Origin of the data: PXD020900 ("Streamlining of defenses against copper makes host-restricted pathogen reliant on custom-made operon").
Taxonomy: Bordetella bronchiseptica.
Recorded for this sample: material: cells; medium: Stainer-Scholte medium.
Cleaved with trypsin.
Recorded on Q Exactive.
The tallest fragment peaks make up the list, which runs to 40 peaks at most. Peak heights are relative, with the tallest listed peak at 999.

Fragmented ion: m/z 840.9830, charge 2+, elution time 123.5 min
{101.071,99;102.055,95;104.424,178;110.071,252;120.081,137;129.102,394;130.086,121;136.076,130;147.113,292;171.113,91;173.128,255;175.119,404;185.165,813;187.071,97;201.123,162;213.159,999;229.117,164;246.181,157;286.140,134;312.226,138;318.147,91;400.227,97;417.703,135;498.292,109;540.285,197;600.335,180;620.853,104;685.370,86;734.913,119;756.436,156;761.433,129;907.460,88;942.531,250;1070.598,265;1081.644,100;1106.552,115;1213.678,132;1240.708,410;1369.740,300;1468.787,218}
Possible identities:
  VIVEGLQSVRPGAEVK - 0.99
Modified residues: none; Chemical formula: C74H129N21O23; Calculated mass: 1679.9570 Da; Intensity explained: 72%; Bond coverage: 10 of 15; Taxon: Bordetella bronchiseptica; Measured neutral mass: 1679.951 Da
Peak assignments: 147.113 = y1, 246.181 = y2, 600.335 = y6, 756.436 = y7, 942.531 = y9, 1070.598 = y10, 1240.708 = y12, 620.853 = y12^2+, 1369.740 = y13, 685.370 = y13^2+, 1468.787 = y14, 734.913 = y14^2+, 213.159 = b2, 312.226 = b3, 498.292 = b5, 1081.644 = b10, 129.102 = y1-H2O, 130.086 = y1-NH3, 185.165 = a2, 171.113 = internal GL, 187.071 = internal EG, 201.123 = internal VE-CO, 229.117 = internal VE, 286.140 = internal VEG, 101.071 = imm. Q, 102.055 = imm. E